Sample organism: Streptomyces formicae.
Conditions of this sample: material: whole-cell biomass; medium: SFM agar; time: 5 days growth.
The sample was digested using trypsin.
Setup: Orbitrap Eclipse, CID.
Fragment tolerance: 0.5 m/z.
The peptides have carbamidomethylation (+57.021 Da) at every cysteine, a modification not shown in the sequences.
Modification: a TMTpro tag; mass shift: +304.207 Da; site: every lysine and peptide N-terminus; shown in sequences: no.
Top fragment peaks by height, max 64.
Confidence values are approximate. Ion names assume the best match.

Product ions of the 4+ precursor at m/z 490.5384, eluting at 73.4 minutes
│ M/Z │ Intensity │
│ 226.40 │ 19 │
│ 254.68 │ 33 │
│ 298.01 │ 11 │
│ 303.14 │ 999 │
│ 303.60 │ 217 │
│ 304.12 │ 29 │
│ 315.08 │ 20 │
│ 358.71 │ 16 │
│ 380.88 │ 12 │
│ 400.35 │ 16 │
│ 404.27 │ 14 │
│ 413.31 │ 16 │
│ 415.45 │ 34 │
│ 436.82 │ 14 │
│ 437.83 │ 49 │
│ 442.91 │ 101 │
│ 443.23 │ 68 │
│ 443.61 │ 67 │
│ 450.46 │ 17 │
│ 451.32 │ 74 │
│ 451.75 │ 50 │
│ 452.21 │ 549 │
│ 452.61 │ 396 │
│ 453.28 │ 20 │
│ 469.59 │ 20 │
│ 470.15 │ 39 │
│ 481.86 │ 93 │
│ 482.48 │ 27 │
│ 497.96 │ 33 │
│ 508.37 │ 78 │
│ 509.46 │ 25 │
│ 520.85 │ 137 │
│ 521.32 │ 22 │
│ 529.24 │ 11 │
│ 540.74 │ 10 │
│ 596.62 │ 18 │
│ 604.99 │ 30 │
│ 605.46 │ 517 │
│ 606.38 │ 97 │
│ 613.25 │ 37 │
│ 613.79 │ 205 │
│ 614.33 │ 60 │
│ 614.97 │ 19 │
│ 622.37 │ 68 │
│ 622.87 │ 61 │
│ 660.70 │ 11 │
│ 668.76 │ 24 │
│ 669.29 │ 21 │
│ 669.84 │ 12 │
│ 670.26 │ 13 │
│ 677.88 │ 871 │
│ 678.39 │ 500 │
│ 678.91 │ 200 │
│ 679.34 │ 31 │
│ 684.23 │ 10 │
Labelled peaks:
y1 451.32
y2 508.37
y3 605.46
y3 2+ 303.60
b7 2+ 520.85
b8 2+ 613.79
b9 2+ 677.88
y2 isotope 509.46
y3 isotope 606.38
Ranking: {"SVIGHLEWQPGK": "99%"}
Modifications: only the fixed ones
Calculated monoisotopic mass: 1958.1235 Da
Error: +0.5 ppm
Intensity explained: 36%
Backbone bonds with an ion: 5 of 11
Neutral mass: 1958.124 Da
Stretches of unproven order: S1-E7